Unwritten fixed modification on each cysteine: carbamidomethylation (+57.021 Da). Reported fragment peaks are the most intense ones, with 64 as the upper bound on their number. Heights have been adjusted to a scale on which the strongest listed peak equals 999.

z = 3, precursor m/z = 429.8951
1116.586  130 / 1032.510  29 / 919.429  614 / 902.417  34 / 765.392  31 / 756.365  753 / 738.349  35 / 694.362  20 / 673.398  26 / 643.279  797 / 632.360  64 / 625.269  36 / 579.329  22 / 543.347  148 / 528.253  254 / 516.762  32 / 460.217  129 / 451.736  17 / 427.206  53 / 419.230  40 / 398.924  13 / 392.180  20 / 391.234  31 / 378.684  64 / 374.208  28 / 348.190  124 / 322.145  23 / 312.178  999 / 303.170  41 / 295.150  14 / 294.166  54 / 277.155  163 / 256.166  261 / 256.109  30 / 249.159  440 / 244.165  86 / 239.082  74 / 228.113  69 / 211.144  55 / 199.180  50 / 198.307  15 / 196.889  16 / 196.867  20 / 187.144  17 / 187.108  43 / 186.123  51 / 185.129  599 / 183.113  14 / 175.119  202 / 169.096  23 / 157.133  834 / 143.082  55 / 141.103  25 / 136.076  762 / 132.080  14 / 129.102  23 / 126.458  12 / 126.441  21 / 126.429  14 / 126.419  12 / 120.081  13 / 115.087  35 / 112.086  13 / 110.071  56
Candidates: {"LAALYLDTN[Deamidated]HR": "confident, 99%"}
Formula: C57H90N16O18
Calculated monoisotopic mass: 1286.6619 Da
Mass error: +1.2 ppm
Bond coverage: 9 of 10
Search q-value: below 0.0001
Taxon: Sordaria macrospora
Observed mass: 1286.663 Da
Residues the ladder does not order: L1-A2
Marked peaks: 312.18 is y2; 157.13 is a2; 643.28 is y5; 136.08 is imm. Y; 756.37 is y6; 919.43 is y7; 185.13 is b2; 249.16 is int(LY-CO); 256.17 is b3; 528.25 is y4; 175.12 is y1; 277.16 is int(LY); 460.22 is y7 2+; 348.19 is int(ALY); 378.68 is y6 2+; 110.07 is imm. H; 143.08 is int(AA); 294.17 is y2-H2O; 427.21 is y3; 419.23 is int(AALY); 625.27 is y5-H2O; 115.09 is int(AA-CO); 738.35 is y6-H2O; 516.76 is y8 2+; 1032.51 is y8; 322.15 is y5 2+; 392.18 is int(YLD); 295.15 is y2-NH3; 112.09 is imm. R-NH3

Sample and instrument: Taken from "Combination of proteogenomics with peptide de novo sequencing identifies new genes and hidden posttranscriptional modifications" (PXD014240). Species sampled: Sordaria macrospora. The sample: strain: R19027 (wild type); genotype: wild type; genome: PRJNA391581; material: mycelium; time: 7 days; medium: BMM liquid medium; method: trypsin digestion, pH 8. For digestion, trypsin was used.